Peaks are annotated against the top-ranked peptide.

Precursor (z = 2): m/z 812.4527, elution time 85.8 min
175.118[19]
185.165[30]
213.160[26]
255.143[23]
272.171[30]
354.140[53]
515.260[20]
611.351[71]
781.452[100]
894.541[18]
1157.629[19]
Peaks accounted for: y1 175.118, a2 185.165, b2 213.160, y2-NH3 255.143, y2 272.171, y5 611.351, y7 781.452, y8 894.541
Ranking:
* VLTSEEALGLPEIPR - 90%
Chemical formula: C72H122N18O24 | Matched intensity: 78% | Backbone bonds with an ion: 6 of 14 | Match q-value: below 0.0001 | Measured neutral mass: 1622.891 Da | Residues whose order the peaks leave open: V1-L2, T3-A7, G9-L10, P11-I13

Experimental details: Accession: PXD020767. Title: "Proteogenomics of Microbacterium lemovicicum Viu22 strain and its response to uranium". Organism: Microbacterium sp. LEw-1055. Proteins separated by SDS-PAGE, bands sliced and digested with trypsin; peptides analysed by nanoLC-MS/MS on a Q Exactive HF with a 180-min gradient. Recorded for this sample: strain: Viu22. The protease used was trypsin. Acquired on Q Exactive HF.